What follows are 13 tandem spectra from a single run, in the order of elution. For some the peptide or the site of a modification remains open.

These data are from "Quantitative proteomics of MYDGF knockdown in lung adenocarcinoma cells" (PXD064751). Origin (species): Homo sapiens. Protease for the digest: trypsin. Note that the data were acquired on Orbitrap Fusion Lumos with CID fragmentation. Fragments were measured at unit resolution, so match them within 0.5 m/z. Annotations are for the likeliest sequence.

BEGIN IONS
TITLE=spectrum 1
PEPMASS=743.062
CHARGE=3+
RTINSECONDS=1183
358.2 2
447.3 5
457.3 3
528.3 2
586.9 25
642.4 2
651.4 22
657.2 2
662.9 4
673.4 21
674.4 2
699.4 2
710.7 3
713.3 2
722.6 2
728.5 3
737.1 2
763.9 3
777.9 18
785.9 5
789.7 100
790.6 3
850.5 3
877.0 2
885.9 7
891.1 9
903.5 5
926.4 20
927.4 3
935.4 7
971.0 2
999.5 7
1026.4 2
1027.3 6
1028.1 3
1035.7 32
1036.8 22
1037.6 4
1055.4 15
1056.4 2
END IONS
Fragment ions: [(447.3, "y2 +AK(tmt)"), (673.4, "y4 +PE"), (903.5, "y6 +TE"), (586.9, "y8^2 +LR"), (651.4, "y9^2 +E"), (728.5, "y11^2 +GD(-h2o)"), (785.9, "y12^2 +D"), (850.5, "y13^2 +E"), (885.9, "y14^2 +A"), (935.4, "y15^2 +V"), (358.2, "b2 +(tmt)-GA"), (457.3, "b3 +V"), (926.4, "b8"), (1055.4, "b9 +E"), (662.9, "b11^2 +LR"), (777.9, "b13^2 +TE"), (891.1, "b15^2 +PE"), (877.0, "y14-18^2"), (674.4, "y4 M+1"), (927.4, "b8 M+1"), (1056.4, "b9 M+1")]
Interpretation: (tmt)-GAVAEDGD(-h2o)ELRTEPEAK(tmt) - 50% / (tmt)-GAVAEDGDE(-h2o)LRTEPEAK(tmt) - 20% / (tmt)-GAVAED(-h2o)GDELRTEPEAK(tmt) - 15%
Positional isomers that this scan does not fully resolve.

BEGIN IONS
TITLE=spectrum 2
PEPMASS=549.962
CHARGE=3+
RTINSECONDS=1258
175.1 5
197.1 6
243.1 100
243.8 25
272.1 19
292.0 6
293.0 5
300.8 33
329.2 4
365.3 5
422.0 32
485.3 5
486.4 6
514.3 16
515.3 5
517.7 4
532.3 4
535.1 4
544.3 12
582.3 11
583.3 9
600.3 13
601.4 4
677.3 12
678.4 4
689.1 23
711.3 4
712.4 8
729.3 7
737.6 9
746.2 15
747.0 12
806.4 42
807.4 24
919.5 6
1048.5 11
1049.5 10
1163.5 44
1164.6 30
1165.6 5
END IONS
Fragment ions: [(175.1, "y1 +R"), (272.1, "y2 +P"), (485.3, "y4 +GR"), (243.1, "y4^2"), (600.3, "y5 +N(deam)"), (300.8, "y5^2"), (729.3, "y6 +E"), (365.3, "y6^2"), (422.0, "y7^2 +I"), (514.3, "b3 +(tmt)-NGL"), (677.3, "b4 +Y"), (806.4, "b5 +E"), (919.5, "b6 +I"), (1048.5, "b7 +E"), (1163.5, "b8 +N(deam)"), (689.1, "b10^2 +GR"), (737.6, "b11^2 +P"), (711.3, "y6-18"), (712.4, "y6-17"), (582.3, "b8^2 or y5-18"), (544.3, "precursor-18^3"), (515.3, "b3 M+1"), (601.4, "y5 M+1"), (678.4, "b4 M+1"), (807.4, "b5 M+1"), (1164.6, "b8 M+1")]
Interpretation: (tmt)-NGLYEIEN(deam)GRPR - 99%

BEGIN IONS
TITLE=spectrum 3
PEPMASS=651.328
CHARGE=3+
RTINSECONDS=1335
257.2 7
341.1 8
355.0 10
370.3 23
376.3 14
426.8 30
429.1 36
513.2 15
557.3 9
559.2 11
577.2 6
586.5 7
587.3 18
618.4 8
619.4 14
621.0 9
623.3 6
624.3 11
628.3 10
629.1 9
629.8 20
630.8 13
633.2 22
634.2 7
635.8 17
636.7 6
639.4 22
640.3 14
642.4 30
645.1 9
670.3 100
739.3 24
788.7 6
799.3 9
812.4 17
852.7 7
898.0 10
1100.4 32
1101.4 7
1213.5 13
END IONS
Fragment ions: [(376.3, "y1 +K(tmt)"), (257.2, "y2^2 +H"), (642.4, "y3 +E"), (739.3, "y4 +P"), (370.3, "y4^2"), (426.8, "y5^2 +L"), (577.2, "y8^2 +EGD"), (557.3, "b3 +(tmt)-D(-h2o)DD"), (670.3, "b4 +I"), (799.3, "b5 +E"), (1100.4, "b8 +EGD"), (1213.5, "b9 +L"), (788.7, "b12^2 +PEH"), (624.3, "y3-18"), (513.2, "y2 or y7^2"), (1101.4, "b8 M+1")]
Interpretation: (tmt)-D(-h2o)DDIEEGDLPEHK(tmt) - 30% / (tmt)-DD(-h2o)DIEEGDLPEHK(tmt) - 30% / (tmt)-DDD(-h2o)IEEGDLPEHK(tmt) - 25%
Positional isomers that this scan does not fully resolve.

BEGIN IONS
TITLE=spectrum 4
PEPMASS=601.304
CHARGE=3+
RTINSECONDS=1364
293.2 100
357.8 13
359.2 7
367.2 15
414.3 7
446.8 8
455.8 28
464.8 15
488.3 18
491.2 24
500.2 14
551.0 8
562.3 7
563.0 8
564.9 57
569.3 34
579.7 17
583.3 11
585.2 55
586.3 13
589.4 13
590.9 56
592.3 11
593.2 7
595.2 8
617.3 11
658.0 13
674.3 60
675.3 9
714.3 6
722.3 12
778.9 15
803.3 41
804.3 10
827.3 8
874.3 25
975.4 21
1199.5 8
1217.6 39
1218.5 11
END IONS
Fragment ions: [(359.2, "y3 +IAR"), (488.3, "y4 +E"), (617.3, "y5 +E"), (674.3, "y6 +G"), (803.3, "y7 +E"), (874.3, "y8 +A"), (975.4, "y9 +T"), (1217.6, "y11 +EL"), (367.2, "b1 +(tmt)-H"), (585.2, "b2 +W(diox)"), (293.2, "b2^2"), (714.3, "b3 +E"), (357.8, "b3^2"), (827.3, "b4 +L"), (414.3, "b4^2"), (464.8, "b5^2 +T"), (500.2, "b6^2 +A"), (564.9, "b7^2 +E"), (658.0, "b9^2 +GE"), (722.3, "b10^2 +E"), (778.9, "b11^2 +I"), (1199.5, "y11-18"), (491.2, "b6-18^2"), (595.2, "precursor-18^3"), (586.3, "b2 M+1"), (675.3, "y6 M+1"), (804.3, "y7 M+1"), (1218.5, "y11 M+1")]
Interpretation: (tmt)-HW(diox)ELTAEGEEIAR - 90%

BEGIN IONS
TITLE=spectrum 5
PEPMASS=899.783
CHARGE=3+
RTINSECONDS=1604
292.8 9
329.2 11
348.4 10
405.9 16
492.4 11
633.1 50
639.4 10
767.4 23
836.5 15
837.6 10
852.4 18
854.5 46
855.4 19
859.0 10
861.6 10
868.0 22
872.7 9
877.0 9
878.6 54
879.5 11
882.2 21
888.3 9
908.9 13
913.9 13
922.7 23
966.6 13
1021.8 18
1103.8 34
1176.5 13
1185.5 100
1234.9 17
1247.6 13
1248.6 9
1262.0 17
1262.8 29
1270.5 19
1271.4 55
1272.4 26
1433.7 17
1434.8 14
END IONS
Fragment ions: [(292.8, "y5^2"), (348.4, "y6^2 +E(-h2o)"), (405.9, "y7^2 +D"), (633.1, "y13^2"), (922.7, "y20^2"), (1103.8, "y23^2 +FQS"), (1185.5, "y24^2 +Y"), (329.2, "b1 +(tmt)-V"), (492.4, "b2 +Y"), (639.4, "b3 +F"), (767.4, "b4 +Q"), (854.5, "b5 +S"), (1247.6, "b10"), (1433.7, "b12 +GE"), (1262.0, "b24^2"), (836.5, "b5-18"), (913.9, "y20-17^2 or y20-18^2"), (837.6, "b5-18 M+1"), (855.4, "b5 M+1"), (1248.6, "b10 M+1"), (1434.8, "b12 M+1")]
Interpretation: (tmt)-VYFQSPPGAAGEGPGGADDE(-h2o)GPVRR - 15% / (tmt)-VYFQSPPGAAGEGPGGADD(-h2o)EGPVRR - 15% / (tmt)-VYFQSPPGAAGEGPGGAD(-h2o)DEGPVRR - 5%
Positional isomers that this scan does not fully resolve.

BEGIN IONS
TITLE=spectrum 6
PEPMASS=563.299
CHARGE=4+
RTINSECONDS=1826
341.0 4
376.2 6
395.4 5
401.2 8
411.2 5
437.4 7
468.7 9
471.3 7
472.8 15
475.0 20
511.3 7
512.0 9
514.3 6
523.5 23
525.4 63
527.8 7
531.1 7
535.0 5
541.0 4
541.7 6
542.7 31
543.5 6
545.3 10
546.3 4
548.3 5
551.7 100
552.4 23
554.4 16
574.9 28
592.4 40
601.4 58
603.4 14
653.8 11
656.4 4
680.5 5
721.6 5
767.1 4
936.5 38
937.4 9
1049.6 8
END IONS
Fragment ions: nothing assigned
Interpretation: not identified

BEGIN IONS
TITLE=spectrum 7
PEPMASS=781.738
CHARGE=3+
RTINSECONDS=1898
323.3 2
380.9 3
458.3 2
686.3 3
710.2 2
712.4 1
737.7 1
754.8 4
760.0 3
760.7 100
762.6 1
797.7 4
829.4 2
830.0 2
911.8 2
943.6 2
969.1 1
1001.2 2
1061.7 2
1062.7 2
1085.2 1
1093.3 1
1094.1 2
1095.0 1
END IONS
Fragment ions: [(760.7, "y4"), (380.9, "y4^2"), (943.6, "y14^2"), (686.3, "b4")]
Interpretation: (tmt)-IDIN(deam)M(ox)SGFNETDDLK(tmt)R - 85%

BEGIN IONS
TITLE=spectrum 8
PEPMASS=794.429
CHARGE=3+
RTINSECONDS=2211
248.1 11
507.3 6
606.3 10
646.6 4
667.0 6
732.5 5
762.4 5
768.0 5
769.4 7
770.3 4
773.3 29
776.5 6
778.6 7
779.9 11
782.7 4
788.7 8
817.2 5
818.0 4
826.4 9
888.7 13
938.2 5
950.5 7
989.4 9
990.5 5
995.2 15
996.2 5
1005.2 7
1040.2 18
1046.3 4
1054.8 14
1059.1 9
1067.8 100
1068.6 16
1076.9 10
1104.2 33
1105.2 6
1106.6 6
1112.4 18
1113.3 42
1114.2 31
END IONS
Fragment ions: [(507.3, "b2 +(tmt)-YN"), (606.3, "b3 +V"), (769.4, "b4 +Y"), (826.4, "b5 +G"), (667.0, "b10^2"), (1067.8, "b17^2"), (989.4, "b6 or b16^2"), (770.3, "b4 M+1")]
Interpretation: (tmt)-YNVYGYTGQGVFSNVVRAR picked at isotope +2 - 40%

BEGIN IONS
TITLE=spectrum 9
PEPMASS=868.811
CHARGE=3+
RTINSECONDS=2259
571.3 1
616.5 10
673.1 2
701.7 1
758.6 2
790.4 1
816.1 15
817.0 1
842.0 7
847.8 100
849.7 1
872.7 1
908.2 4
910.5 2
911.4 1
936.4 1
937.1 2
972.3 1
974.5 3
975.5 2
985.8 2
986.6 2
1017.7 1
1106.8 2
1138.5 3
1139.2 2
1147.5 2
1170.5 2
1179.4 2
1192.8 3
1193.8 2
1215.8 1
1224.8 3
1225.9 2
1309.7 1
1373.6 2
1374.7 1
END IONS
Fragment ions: [(974.5, "y9"), (616.5, "b9^2"), (673.1, "b10^2 +L"), (816.1, "b13^2 +GND"), (908.2, "b15^2 +LA"), (975.5, "y9 M+1")]
Interpretation: TK(tmt)VIESTQDLGNDLAGVM(ox)ALQR - 60%

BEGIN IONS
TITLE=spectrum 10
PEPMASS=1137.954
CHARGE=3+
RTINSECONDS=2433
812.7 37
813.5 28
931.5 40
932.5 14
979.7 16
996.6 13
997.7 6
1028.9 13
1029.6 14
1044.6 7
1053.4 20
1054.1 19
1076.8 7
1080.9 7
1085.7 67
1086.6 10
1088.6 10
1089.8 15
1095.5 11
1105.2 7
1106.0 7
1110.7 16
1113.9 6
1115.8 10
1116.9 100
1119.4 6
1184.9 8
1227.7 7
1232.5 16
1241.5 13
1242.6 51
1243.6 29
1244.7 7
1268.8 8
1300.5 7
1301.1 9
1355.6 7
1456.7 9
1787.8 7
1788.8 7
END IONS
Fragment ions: [(931.5, "y6"), (1044.6, "y7 +I"), (1242.6, "y9 +PT"), (1355.6, "y10 +L"), (1787.8, "y14"), (1456.7, "y22^2"), (812.7, "b11^2"), (979.7, "b14^2 +SVM(ox)"), (1085.7, "b16^2 +VL"), (1184.9, "b18^2 +PT"), (1241.5, "b19^2 +I"), (1076.8, "b16-18^2"), (1028.9, "y24^3 or b15^2"), (932.5, "y6 M+1"), (1243.6, "y9 M+1"), (1788.8, "y14 M+1")]
Interpretation: (tmt)-VATPVD(-h2o)WK(tmt)DGDSVM(ox)VLPTIPEEEAK(tmt) - 10% / (tmt)-VATPVDWK(tmt)D(-h2o)GDSVM(ox)VLPTIPEEEAK(tmt) - 5% / (tmt)-VATPVDWK(tmt)DGD(-h2o)SVM(ox)VLPTIPEEEAK(tmt) - 5% / (tmt)-VAT(-h2o)PVDWK(tmt)DGDSVM(ox)VLPTIPEEEAK(tmt) - 5%
Positional isomers that this scan does not fully resolve.

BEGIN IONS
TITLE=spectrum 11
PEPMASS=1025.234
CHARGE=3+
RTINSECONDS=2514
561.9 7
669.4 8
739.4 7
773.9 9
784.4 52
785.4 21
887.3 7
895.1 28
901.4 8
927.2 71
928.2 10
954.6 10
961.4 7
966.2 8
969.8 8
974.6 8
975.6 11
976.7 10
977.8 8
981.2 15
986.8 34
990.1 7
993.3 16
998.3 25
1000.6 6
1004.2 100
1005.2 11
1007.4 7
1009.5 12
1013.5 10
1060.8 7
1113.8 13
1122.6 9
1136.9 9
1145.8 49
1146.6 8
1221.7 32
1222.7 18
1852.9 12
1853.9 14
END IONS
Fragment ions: [(1852.9, "y17"), (927.2, "y17^2"), (1145.8, "y21^2"), (669.4, "b4"), (784.4, "b5 +D"), (1009.5, "b7 +PQ"), (1122.6, "b8 +L"), (561.9, "b8^2"), (1221.7, "b9 +V"), (998.3, "b18^2"), (785.4, "b5 M+1"), (1222.7, "b9 M+1"), (1853.9, "y17 M+1")]
Interpretation: (tmt)-NVLLDPQLVPGGGASEM(ox)AVAHALT(-h2o)EK(tmt) - 15% / (tmt)-NVLLDPQLVPGGGASEM(ox)AVAHALTE(-h2o)K(tmt) - 10%
Positional isomers that this scan does not fully resolve.

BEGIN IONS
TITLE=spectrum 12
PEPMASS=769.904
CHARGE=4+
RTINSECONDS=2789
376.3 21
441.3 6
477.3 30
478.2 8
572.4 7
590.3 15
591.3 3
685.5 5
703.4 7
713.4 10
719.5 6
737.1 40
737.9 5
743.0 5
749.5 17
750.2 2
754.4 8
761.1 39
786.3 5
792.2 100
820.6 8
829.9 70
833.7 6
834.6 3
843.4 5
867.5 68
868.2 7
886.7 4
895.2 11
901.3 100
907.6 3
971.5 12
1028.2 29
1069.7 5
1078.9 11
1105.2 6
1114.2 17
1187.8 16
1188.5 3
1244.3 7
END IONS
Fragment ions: [(376.3, "y1 +K(tmt)"), (477.3, "y2 +T"), (590.3, "y3 +L"), (703.4, "y4 +L"), (786.3, "b4"), (843.4, "b5 +G"), (907.6, "b13^2"), (971.5, "b14^2 +Q"), (1028.2, "b15^2 +I"), (1078.9, "b16^2 +T"), (1114.2, "b17^2 +A"), (1187.8, "b18^2 +M(ox)"), (1244.3, "b19^2 +L"), (572.4, "y3-18"), (685.5, "y4-18"), (1105.2, "b17-18^2"), (478.2, "y2 M+1"), (591.3, "y3 M+1")]
Interpretation: (tmt)-VM(diox)YMGEEHLFSVEQITAM(ox)LLTK(tmt) - 55% / (tmt)-VMYM(diox)GEEHLFSVEQITAM(ox)LLTK(tmt) - 25%
Positional isomers that this scan does not fully resolve.

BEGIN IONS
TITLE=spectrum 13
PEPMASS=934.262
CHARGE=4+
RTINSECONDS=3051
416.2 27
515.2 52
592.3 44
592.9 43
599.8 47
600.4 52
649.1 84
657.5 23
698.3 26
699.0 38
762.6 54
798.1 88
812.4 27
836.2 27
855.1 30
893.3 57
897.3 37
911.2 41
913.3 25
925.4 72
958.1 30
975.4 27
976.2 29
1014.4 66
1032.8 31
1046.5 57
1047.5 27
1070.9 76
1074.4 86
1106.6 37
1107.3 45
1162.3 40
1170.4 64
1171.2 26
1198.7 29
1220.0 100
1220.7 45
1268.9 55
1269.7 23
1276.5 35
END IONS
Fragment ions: [(416.2, "y4"), (913.3, "y8"), (1198.7, "y11 +GEV"), (657.5, "y12^2 +N(deam)"), (836.2, "y15^2 +PFL"), (893.3, "y16^2 +N"), (1014.4, "y18^2 +IE"), (1070.9, "y19^2 +I"), (1170.4, "y21^2 +QA"), (1220.0, "y22^2 +V"), (1276.5, "y23^2 +L"), (515.2, "b3 +(tmt)-LGD"), (812.4, "b6 +PAE"), (1046.5, "b8 +YA"), (592.3, "b9^2 +H"), (649.1, "b10^2 +L"), (698.3, "b11^2 +V"), (762.6, "b12^2 +Q"), (798.1, "b13^2 +A"), (911.2, "b15^2 +II"), (1032.8, "b17^2 +EN"), (1268.9, "b21^2"), (1107.3, "b28^3"), (975.4, "b7 or b16^2"), (1047.5, "b8 M+1")]
Interpretation: (tmt)-LGDPAEYAHLVQAIIENPFLN(deam)GEVIRLDGAIR - 95%